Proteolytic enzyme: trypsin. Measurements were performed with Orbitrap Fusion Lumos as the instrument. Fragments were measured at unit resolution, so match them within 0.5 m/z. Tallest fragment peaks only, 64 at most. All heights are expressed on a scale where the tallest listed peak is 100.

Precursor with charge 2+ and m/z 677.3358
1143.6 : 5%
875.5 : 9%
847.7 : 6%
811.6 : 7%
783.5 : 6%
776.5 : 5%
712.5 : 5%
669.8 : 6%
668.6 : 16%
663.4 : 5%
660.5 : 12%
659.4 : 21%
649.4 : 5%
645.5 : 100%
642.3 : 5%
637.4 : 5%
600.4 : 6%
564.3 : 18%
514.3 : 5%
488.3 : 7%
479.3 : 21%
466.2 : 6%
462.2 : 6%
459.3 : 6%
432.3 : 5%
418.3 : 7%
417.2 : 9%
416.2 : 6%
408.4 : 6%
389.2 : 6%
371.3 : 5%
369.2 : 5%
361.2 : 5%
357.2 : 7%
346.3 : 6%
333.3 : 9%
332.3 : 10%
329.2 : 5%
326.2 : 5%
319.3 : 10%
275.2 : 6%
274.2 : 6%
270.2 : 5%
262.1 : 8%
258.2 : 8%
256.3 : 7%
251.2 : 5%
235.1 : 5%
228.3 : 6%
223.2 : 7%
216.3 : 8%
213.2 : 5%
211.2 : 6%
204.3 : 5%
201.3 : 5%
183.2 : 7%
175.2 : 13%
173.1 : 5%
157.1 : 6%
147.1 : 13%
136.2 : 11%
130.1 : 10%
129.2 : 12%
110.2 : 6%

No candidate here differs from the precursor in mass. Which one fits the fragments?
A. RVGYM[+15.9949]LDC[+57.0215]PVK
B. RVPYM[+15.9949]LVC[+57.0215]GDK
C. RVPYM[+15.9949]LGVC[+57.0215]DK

Choice B, RVPYM[+15.9949]LVC[+57.0215]GDK. Matched ions (b and y): 2 for A, 11 for B and 9 for C.

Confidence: 0.99
Fragment annotation:
645.5 → b(5)-18
479.3 → y(4)
668.6 → parent-18^2+
147.1 → y(1)
129.2 → a(1) or y(1)-18
136.2 → Imm-Y
319.3 → y(3)
332.3 → b(5)^2+
875.5 → b(7)
262.1 → y(2)
488.3 → a(4)
256.3 → b(2)
346.3 → y(6)^2+
228.3 → a(2)
462.2 → y(4)-17
776.5 → b(6)
663.4 → b(5)